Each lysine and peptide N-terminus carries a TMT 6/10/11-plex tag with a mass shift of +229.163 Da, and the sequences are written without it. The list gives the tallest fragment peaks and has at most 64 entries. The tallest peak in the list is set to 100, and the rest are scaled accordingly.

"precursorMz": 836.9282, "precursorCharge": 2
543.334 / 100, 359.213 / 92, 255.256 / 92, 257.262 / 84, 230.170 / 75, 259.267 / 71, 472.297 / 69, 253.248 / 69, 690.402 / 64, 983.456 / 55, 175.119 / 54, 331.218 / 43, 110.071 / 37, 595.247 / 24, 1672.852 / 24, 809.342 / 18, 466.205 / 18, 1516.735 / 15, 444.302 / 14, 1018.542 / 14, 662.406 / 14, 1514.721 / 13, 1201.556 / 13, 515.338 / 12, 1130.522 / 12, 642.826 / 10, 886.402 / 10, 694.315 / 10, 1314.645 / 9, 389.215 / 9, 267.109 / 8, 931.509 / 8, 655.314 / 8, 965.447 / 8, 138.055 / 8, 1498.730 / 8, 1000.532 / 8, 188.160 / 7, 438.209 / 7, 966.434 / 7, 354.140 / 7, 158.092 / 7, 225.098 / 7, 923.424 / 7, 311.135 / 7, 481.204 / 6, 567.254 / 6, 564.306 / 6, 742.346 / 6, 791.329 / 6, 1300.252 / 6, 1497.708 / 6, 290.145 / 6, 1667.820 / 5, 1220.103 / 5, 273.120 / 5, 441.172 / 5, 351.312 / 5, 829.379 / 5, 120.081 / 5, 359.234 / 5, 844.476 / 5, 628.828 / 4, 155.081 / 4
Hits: {"ELAFPGSSHEVDR": "99%"}
PTMs: only the fixed ones | Elemental formula: C70[13C]4H114N19[15N]O24 | Precursor error: -0.1 ppm | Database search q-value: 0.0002 | Residues whose order the peaks leave open: H9-E10
Peak assignments:
543.334 / 100 <b3>, 359.213 / 92 <b1>, 255.256 / 92 <none>, 257.262 / 84 <none>, 230.170 / 75 <intact tag>, 259.267 / 71 <none>, 472.297 / 69 <b2>, 253.248 / 69 <none>, 690.402 / 64 <b4>, 983.456 / 55 <y9>, 175.119 / 54 <y1>, 331.218 / 43 <a1>, 110.071 / 37 <imm. H>, 595.247 / 24 <internal PGSSHE>, 1672.852 / 24 <precursor>, 809.342 / 18 <none>, 466.205 / 18 <internal PGSSH>, 1516.735 / 15 <none>, 444.302 / 14 <a2>, 1018.542 / 14 <b8>, 662.406 / 14 <a4>, 1514.721 / 13 <none>, 1201.556 / 13 <y11>, 515.338 / 12 <a3>, 1130.522 / 12 <y10>, 642.826 / 10 <b10 2+>, 886.402 / 10 <y8>, 694.315 / 10 <none>, 1314.645 / 9 <y12>, 389.215 / 9 <y3>, 267.109 / 8 <internal HE>, 931.509 / 8 <b7>, 655.314 / 8 <y5>, 965.447 / 8 <y9-H2O>, 138.055 / 8 <none>, 1498.730 / 8 <b12>, 1000.532 / 8 <b8-H2O>, 188.160 / 7 <none>, 438.209 / 7 <none>, 966.434 / 7 <y9-NH3>, 354.140 / 7 <internal SHE>, 158.092 / 7 <y1-NH3>, 225.098 / 7 <internal SH>, 923.424 / 7 <none>, 311.135 / 7 <none>, 481.204 / 6 <internal HEVD>, 567.254 / 6 <none>, 564.306 / 6 <none>, 742.346 / 6 <y6>, 791.329 / 6 <none>, 1300.252 / 6 <none>, 1497.708 / 6 <none>, 290.145 / 6 <y2>, 1667.820 / 5 <none>, 1220.103 / 5 <none>, 273.120 / 5 <y2-NH3>, 441.172 / 5 <internal SSHE>, 351.312 / 5 <none>, 829.379 / 5 <y7>, 120.081 / 5 <imm. F>, 359.234 / 5 <none>, 844.476 / 5 <b6>, 628.828 / 4 <none>, 155.081 / 4 <internal PG>

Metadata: Derived from Lathyrus oleraceus subsp. oleraceus. Proteolysis was carried out with trypsin. Instrument of acquisition: Q Exactive.